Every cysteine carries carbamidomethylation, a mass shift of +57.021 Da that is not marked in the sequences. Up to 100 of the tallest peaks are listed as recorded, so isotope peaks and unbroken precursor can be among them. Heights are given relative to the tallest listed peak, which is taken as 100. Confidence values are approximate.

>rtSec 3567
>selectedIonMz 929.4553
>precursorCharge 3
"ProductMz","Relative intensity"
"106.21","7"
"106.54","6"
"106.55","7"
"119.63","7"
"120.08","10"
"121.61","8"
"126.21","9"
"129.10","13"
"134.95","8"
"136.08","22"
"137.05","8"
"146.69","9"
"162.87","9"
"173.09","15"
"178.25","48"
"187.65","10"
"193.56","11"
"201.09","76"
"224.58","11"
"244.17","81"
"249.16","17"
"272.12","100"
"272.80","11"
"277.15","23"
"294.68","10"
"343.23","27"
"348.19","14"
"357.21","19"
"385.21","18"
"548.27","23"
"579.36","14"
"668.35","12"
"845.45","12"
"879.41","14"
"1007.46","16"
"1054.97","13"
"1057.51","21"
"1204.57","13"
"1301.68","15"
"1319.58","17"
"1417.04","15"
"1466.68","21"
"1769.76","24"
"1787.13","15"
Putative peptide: AEAIYLLGDMFDFWDEYKHVVPK
P(correct): 90%
Modifications: none
Precursor mass error: -0.8 ppm
Share of listed intensity explained: 55%
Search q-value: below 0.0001
Neutral mass: 2785.344 Da
Ion assignments:
y2 244.17
y3 343.23
y5 579.36
b2 201.09
b3 272.12
b4 385.21
b5 548.27
y1-H2O 129.10
a2 173.09
a4 357.21
int IY-CO 249.16
int IY 277.15
int AIY 348.19
imm(F) 120.08
imm(Y) 136.08

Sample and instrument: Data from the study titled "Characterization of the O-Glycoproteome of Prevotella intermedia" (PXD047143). Organism(s): Prevotella intermedia ATCC 25611 = DSM 20706. Conditions of this sample: strain: ATCC 25611. Protease for the digest: trypsin. Source instrument: Orbitrap Fusion Lumos.